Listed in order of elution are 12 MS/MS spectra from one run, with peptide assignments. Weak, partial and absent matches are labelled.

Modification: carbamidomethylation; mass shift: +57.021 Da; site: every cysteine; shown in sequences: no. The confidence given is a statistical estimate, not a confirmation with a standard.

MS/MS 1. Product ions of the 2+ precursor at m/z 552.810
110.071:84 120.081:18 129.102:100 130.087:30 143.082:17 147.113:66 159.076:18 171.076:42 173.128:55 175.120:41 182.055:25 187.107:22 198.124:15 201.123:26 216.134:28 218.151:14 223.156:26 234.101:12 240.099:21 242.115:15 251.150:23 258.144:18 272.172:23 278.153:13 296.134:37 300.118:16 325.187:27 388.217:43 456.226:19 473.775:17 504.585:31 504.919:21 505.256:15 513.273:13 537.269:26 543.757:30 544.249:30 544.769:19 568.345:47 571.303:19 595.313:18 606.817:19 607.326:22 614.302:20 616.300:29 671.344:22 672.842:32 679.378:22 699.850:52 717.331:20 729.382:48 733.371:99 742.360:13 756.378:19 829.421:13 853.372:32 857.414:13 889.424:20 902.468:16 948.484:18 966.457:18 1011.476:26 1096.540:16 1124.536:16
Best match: GTHLQPGPAVK
Certainty: highly likely, 90%
Intensity explained: 24%
Protein match: Inter-alpha-trypsin inhibitor heavy chain H5 (ITIH5, A2VE29)
Order not shown by the fragments: G1-T2, L4-Q5, P6-V10
Fragment ions: 147.113 -> y1, 568.345 -> y6, 473.775 -> y9++, 159.076 -> b2, 296.134 -> b3, 129.102 -> y1-H2O, 130.087 -> y1-NH3, 679.378 -> y7-NH3, 110.071 -> imm H

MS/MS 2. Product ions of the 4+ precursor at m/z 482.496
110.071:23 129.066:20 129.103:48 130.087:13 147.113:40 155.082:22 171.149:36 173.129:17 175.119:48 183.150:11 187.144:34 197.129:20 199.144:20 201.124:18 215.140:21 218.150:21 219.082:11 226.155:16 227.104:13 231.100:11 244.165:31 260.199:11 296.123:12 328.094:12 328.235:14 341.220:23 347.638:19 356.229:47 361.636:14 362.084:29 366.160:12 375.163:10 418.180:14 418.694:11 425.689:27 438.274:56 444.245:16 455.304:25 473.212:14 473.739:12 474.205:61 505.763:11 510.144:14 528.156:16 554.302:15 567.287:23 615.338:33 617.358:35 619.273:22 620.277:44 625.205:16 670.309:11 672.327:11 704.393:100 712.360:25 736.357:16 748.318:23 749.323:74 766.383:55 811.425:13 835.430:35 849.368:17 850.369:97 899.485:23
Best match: KGAVVEDAEEPKTEPEAK
Certainty: highly likely, 90%
Intensity explained: 21%
Protein match: DNA repair nuclease/redox regulator APEX1 (APEX1, P23196)
Order not shown by the fragments: K1-V4, D7-E10, P11-E14, P15-E16
Fragment ions: 147.113 -> y1, 218.150 -> y2, 444.245 -> y4, 899.485 -> y8, 672.327 -> y12++, 356.229 -> b4, 455.304 -> b5, 129.103 -> y1-H2O, 130.087 -> y1-NH3, 201.124 -> y2-NH3, 505.763 -> y9-H2O++, 438.274 -> b5-NH3, 328.235 -> a4

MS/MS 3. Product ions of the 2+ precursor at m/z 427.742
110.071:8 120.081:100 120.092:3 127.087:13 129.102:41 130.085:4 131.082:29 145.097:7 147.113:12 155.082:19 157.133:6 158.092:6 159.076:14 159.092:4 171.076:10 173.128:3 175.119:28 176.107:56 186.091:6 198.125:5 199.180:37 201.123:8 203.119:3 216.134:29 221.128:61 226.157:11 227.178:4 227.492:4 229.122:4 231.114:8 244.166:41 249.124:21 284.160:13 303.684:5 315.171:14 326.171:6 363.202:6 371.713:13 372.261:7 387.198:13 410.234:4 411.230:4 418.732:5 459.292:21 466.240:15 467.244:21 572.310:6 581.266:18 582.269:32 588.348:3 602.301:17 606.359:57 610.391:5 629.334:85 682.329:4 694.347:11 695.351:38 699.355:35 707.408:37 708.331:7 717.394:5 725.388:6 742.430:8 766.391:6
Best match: FTFSKPK
Certainty: almost certain, 99%
Intensity explained: 39%
Protein match: AHNAK nucleoprotein (AHNAK, A0A3Q1NE82)
Order not shown by the fragments: none
Fragment ions: 147.113 -> y1, 244.166 -> y2, 372.261 -> y3, 459.292 -> y4, 606.359 -> y5, 303.684 -> y5++, 707.408 -> y6, 249.124 -> b2, 129.102 -> y1-H2O, 130.085 -> y1-NH3, 226.157 -> y2-H2O, 588.348 -> y5-H2O, 231.114 -> b2-H2O, 221.128 -> a2, 363.202 -> FSK internal, 120.081 -> imm F

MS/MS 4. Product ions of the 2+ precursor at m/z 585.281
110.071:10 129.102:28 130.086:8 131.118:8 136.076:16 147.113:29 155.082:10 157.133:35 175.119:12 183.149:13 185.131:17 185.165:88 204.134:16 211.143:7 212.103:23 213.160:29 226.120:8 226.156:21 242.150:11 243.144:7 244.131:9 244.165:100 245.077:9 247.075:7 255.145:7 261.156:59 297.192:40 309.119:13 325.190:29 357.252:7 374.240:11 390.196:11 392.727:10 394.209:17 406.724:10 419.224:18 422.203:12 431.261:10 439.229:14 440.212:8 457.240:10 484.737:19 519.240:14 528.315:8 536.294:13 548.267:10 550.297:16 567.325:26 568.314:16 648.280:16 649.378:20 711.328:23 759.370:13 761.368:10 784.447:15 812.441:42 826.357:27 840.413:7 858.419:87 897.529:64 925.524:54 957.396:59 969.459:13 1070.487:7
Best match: VIMDYESQGK
Certainty: almost certain, 99%
Intensity explained: 26%
Order not shown by the fragments: S7-Q8
Fragment ions: 147.113 -> y1, 204.134 -> y2, 419.224 -> y4, 548.267 -> y5, 711.328 -> y6, 826.357 -> y7, 957.396 -> y8, 1070.487 -> y9, 213.160 -> b2, 129.102 -> y1-H2O, 130.086 -> y1-NH3, 185.165 -> a2, 136.076 -> imm Y
Probable second peptide in the scan: ALQPLEEGEGK, 2+, precursor 585.80. Ions: 390.196 -> y4, 519.240 -> y5, 648.280 -> y6, 761.368 -> y7, 858.419 -> y8

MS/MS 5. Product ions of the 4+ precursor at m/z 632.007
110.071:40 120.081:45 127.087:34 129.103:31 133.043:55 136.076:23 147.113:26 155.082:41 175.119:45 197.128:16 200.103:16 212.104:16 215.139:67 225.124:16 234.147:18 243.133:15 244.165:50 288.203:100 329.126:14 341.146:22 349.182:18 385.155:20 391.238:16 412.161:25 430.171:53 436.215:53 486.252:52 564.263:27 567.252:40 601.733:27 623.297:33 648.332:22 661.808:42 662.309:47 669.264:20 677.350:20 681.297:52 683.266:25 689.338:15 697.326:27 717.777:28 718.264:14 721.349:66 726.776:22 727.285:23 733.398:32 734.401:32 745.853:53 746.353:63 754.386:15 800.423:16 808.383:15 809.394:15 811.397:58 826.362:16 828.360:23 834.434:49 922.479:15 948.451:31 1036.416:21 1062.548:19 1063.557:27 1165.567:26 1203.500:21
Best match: GPPSHGGHMDDGGYSMNFNMSSSR
Certainty: highly likely, 90%
Intensity explained: 27%
Protein match: RNA binding motif protein X-linked (RBMX, D3JUI8)
Order not shown by the fragments: G1-P2, P3-G13, M16-N17
Fragment ions: 175.119 -> y1, 349.182 -> y3, 436.215 -> y4, 567.252 -> y5, 681.297 -> y6, 341.146 -> y6++, 828.360 -> y7, 155.082 -> b2, 601.733 -> b13++, 683.266 -> b14++, 726.776 -> b15++, 717.777 -> b15-H2O++, 127.087 -> a2, 110.071 -> imm H, 120.081 -> imm F, 136.076 -> imm Y

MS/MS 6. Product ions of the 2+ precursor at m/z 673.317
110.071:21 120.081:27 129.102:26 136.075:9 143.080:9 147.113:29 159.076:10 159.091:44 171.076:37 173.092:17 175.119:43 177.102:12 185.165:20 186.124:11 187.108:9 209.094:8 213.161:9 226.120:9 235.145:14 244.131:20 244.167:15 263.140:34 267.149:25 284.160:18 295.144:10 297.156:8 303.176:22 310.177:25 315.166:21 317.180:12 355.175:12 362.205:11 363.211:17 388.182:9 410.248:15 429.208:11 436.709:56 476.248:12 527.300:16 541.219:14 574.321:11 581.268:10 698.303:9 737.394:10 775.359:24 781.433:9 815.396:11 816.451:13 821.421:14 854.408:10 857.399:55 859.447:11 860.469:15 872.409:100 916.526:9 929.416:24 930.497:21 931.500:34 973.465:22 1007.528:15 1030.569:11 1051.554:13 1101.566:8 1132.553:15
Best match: VSWTPPSDSVDR
Certainty: highly likely, 90%
Intensity explained: 28%
Protein match: Collagen alpha-1(XII) chain (COL12A1, F1N401)
Order not shown by the fragments: V1-S2, P6-D8, S9-D11
Fragment ions: 175.119 -> y1, 476.248 -> y4, 775.359 -> y7, 388.182 -> y7++, 872.409 -> y8, 436.709 -> y8++, 973.465 -> y9, 187.108 -> b2, 854.408 -> y8-H2O, 355.175 -> b3-H2O, 159.091 -> imm W

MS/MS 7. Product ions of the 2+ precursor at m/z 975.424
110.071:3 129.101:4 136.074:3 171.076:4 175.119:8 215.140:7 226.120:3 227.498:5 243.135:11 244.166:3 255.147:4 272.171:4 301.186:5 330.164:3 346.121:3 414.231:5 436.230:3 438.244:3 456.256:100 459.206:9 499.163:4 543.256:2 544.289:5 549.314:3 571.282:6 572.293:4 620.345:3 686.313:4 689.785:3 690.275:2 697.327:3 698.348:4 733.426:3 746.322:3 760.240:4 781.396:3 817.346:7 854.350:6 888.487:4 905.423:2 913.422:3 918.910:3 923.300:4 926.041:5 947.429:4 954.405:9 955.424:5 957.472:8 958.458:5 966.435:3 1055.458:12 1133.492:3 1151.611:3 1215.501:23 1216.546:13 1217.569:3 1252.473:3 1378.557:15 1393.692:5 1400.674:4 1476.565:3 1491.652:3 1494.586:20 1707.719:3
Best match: LETDLYCTHMDDPSPR
Certainty: almost certain, 99%
Intensity explained: 68%
Protein match: Carbonic anhydrase (CA12, F1MPL2)
Order not shown by the fragments: L1-E2, T3-D4, P13-S14
Fragment ions: 175.119 -> y1, 272.171 -> y2, 456.256 -> y4, 571.282 -> y5, 686.313 -> y6, 817.346 -> y7, 954.405 -> y8, 1055.458 -> y9, 1215.501 -> y10, 1378.557 -> y11, 689.785 -> y11++, 1491.652 -> y12, 746.322 -> y12++, 1707.719 -> y14, 854.350 -> y14++, 243.135 -> b2, 459.206 -> b4, 572.293 -> b5, 1133.492 -> b9, 690.275 -> b11++, 1494.586 -> b12, 255.147 -> y2-NH3, 438.244 -> y4-H2O, 1476.565 -> b12-H2O, 215.140 -> a2, 966.435 -> p-H2O++, 330.164 -> TDL internal, 499.163 -> HMDD internal, 110.071 -> imm H, 136.074 -> imm Y

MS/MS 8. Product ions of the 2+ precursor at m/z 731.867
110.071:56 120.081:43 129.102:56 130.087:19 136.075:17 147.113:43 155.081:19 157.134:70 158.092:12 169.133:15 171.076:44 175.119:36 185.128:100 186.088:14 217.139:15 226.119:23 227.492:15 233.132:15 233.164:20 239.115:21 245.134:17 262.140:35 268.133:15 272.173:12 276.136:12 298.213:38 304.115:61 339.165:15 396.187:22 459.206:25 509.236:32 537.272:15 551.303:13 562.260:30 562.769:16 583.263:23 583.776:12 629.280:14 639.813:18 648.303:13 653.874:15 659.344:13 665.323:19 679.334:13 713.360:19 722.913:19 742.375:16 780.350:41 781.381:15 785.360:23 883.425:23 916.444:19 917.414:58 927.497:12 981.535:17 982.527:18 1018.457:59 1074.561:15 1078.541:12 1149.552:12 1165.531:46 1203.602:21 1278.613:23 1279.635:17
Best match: ALLFTHDQFQDK
Certainty: almost certain, 99%
Intensity explained: 51%
Protein match: Adiponectin (ADIPOQ, Q3Y5Z3)
Order not shown by the fragments: A1-L2, F9-Q10
Fragment ions: 147.113 -> y1, 262.140 -> y2, 537.272 -> y4, 665.323 -> y5, 780.350 -> y6, 917.414 -> y7, 459.206 -> y7++, 1018.457 -> y8, 1165.531 -> y9, 583.263 -> y9++, 1278.613 -> y10, 639.813 -> y10++, 185.128 -> b2, 298.213 -> b3, 129.102 -> y1-H2O, 130.087 -> y1-NH3, 648.303 -> y5-NH3, 157.134 -> a2, 239.115 -> TH internal, 276.136 -> QF internal, 110.071 -> imm H, 120.081 -> imm F

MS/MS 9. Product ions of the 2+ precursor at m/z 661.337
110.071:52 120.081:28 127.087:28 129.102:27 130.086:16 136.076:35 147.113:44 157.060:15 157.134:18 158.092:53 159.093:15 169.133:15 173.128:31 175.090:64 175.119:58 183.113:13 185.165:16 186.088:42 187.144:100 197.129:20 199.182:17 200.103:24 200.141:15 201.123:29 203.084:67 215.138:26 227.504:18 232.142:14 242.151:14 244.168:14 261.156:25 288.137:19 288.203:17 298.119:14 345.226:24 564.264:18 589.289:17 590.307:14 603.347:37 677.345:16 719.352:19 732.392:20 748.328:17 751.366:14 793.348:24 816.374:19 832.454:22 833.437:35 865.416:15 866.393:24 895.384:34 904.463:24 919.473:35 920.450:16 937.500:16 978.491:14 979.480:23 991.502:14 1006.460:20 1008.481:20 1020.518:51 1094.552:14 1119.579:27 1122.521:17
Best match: AMVTSLEESLNK
Certainty: almost certain, 99%
Intensity explained: 25%
Protein match: Nucleoprotein TPR (TPR, A0AAA9T4R9)
Order not shown by the fragments: A1-M2, E8-L10
Fragment ions: 147.113 -> y1, 261.156 -> y2, 590.307 -> y5, 719.352 -> y6, 832.454 -> y7, 919.473 -> y8, 1020.518 -> y9, 1119.579 -> y10, 203.084 -> b2, 129.102 -> y1-H2O, 130.086 -> y1-NH3, 175.090 -> a2

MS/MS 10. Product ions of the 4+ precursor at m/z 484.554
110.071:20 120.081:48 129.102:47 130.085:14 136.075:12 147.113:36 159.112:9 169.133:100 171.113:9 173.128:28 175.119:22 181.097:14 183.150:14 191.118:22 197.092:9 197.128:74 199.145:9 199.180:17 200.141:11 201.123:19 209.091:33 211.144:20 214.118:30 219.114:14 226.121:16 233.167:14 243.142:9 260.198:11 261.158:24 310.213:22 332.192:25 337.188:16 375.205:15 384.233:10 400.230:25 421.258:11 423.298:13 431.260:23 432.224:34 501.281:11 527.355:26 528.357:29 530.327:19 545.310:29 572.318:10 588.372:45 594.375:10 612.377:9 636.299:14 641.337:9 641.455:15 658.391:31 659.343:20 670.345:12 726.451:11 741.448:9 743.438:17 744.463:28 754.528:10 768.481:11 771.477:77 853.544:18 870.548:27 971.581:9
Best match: NLRPLFVNKPLIVVANK
Certainty: almost certain, 99%
Intensity explained: 24%
Protein match: Nucleolar GTP-binding protein 1 (GTPBP4, A0AAA9T915)
Order not shown by the fragments: N1-R3, P4-L5, V7-K9, P10-I12
Fragment ions: 147.113 -> y1, 261.158 -> y2, 332.192 -> y3, 431.260 -> y4, 530.327 -> y5, 853.544 -> y8, 384.233 -> b3, 594.375 -> b5, 741.448 -> b6, 129.102 -> y1-H2O, 130.085 -> y1-NH3, 243.142 -> y2-H2O, 744.463 -> b13-NH3++, 200.141 -> a2, 120.081 -> imm F

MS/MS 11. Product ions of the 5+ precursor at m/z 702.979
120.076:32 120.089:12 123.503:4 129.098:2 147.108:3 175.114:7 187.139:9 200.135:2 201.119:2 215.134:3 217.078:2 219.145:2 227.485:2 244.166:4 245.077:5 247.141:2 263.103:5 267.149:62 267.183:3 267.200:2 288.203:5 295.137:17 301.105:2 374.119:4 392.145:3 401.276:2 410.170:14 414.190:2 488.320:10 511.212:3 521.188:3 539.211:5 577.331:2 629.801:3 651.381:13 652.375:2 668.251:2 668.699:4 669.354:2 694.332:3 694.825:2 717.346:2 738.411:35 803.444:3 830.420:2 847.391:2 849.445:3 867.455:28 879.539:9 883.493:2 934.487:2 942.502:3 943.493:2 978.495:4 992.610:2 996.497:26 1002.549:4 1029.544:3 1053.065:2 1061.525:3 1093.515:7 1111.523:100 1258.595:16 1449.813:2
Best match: TILPHDPTADVFVTPAEEKPVEIQWVKPEPK
Certainty: about even, 60%
Could also be: other (about even, 40%)
Fragment ions: 244.166 -> y2, 883.493 -> y7, 1449.813 -> y12, 1002.549 -> y17++, 668.699 -> y17+++, 1053.065 -> y18++, 1029.544 -> y27+++, 1061.525 -> b10
Probable second peptide in the scan: FFDEESYSLLR, 2+, precursor 703.33. Ions: 288.203 -> y2, 410.170 -> b3, 488.320 -> y4, 539.211 -> b4, 651.381 -> y5, 738.411 -> y6, 867.455 -> y7, 996.497 -> y8, 1111.523 -> y9, 1258.595 -> y10

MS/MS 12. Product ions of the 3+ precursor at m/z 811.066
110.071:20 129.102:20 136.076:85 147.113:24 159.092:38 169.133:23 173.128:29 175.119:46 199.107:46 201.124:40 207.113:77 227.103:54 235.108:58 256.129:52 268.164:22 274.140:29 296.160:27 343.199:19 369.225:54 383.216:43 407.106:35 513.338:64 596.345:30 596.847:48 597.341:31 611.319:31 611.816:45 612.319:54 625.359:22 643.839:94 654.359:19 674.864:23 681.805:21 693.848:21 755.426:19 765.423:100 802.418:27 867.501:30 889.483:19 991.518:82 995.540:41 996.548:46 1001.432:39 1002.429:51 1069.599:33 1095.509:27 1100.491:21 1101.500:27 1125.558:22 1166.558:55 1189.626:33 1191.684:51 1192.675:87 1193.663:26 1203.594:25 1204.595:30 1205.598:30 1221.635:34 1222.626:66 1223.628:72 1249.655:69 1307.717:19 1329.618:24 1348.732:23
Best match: WMLQTLNEEPPTPEPAVEPPR
Certainty: highly likely, 90%
Intensity explained: 23%
Protein match: Thioredoxin domain-containing protein 5 (TXNDC5, A0A3Q1LUG9)
Order not shown by the fragments: W1-E9, P11-T12, P13-E14, P15-A16, V17-E18
Fragment ions: 175.119 -> y1, 369.225 -> y3, 597.341 -> y5, 765.423 -> y7, 383.216 -> y7++, 991.518 -> y9, 1189.626 -> y11, 643.839 -> y12++, 268.164 -> PAV internal, 296.160 -> PPT internal, 343.199 -> LQT internal, 159.092 -> imm W

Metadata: The sample was obtained from Bos taurus. Recorded for this sample: strain: Holstein; material: rumen epithelium. Cleaved with trypsin. Mass spectrometer: Q Exactive HF. Fragmentation method: HCD.